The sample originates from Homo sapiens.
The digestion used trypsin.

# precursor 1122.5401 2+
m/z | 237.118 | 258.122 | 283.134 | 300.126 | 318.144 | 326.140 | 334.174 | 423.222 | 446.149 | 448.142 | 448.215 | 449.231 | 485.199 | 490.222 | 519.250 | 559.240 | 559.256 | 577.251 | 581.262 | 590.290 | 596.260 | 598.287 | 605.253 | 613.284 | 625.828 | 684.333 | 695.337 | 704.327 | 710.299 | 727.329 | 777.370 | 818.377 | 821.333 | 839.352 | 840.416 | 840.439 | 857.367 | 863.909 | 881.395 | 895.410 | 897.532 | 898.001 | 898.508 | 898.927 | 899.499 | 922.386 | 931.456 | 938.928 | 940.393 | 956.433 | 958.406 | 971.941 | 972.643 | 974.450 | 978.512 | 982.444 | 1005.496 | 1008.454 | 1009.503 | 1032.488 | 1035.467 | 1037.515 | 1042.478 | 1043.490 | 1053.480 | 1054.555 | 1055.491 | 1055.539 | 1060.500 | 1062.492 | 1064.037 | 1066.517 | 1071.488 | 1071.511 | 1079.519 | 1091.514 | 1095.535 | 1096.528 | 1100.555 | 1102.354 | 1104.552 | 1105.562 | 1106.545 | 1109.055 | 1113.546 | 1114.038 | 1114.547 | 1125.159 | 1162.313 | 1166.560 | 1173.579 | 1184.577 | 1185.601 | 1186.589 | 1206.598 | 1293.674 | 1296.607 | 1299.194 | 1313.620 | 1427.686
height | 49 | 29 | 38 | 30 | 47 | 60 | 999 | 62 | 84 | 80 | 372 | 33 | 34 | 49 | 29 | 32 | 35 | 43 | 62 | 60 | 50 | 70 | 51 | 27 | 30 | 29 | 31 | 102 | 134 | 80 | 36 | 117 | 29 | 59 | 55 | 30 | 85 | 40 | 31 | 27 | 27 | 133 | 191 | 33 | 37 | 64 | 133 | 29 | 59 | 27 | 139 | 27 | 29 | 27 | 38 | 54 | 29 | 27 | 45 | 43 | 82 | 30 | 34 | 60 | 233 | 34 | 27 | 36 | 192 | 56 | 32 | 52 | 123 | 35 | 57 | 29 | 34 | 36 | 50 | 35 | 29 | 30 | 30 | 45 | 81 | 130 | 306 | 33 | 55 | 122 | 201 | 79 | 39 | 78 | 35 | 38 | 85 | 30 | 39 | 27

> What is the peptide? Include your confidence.
ATYATSDFTLLELNNAANPAF
Confidence in the match: 99%

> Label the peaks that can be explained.
237.118 y2
300.126 internal-NNA
318.144 b3-18
334.174 y3
448.215 y4
490.222 b5-18
519.250 y5
577.251 b6-18
590.290 y6
704.327 y7
710.299 b7
818.377 y8
839.352 b8-18
857.367 b8
931.456 y9
940.393 b9-18
958.406 b9
1042.478 y10-18
1043.490 y10-17
1053.480 b10-18
1060.500 y10
1071.488 b10
1113.546 parent-18^2
1114.038 parent-17^2
1114.547 parent-17^2 M+1
1166.560 b11-18
1173.579 y11
1184.577 b11
1313.620 b12

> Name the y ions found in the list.
y2, y3, y4, y5, y6, y7, y8, y9, y10 and y11.

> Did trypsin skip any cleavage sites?
No missed cleavages.

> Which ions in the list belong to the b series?
b7, b8, b9, b10, b11 and b12.